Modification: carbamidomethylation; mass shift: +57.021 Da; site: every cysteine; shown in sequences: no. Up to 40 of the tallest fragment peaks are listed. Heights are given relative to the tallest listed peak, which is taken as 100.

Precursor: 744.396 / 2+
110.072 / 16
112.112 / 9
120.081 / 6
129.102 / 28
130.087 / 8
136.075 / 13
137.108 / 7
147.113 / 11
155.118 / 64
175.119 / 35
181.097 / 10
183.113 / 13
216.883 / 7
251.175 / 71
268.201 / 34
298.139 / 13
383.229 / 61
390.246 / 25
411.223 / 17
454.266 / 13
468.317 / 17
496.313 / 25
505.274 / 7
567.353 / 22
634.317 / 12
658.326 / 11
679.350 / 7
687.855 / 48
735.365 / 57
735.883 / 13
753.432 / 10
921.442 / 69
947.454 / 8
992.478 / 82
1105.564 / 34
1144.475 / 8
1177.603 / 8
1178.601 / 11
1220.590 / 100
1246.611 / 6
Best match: (+26)-IKDIAWTEDSKR (moderate)
Neutral mass: 1486.777 Da
Explained peaks: 112.112 is a1, 175.119 is y1, 251.175 is b2-NH3, 268.201 is b2, 383.229 is b3, 390.246 is y3, 468.317 is a4, 496.313 is b4, 505.274 is y4, 567.353 is b5, 634.317 is y5, 735.365 is y6, 735.883 is p-NH3++, 753.432 is b6, 921.442 is y7, 992.478 is y8, 1105.564 is y9, 1220.590 is y10

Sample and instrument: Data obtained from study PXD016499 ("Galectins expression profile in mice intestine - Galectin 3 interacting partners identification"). Sample organism: Mus musculus. Sample conditions: strain: C57BL/6; material: jejunum enterocytes. Protease for the digest: trypsin. The method of fragmentation was HCD.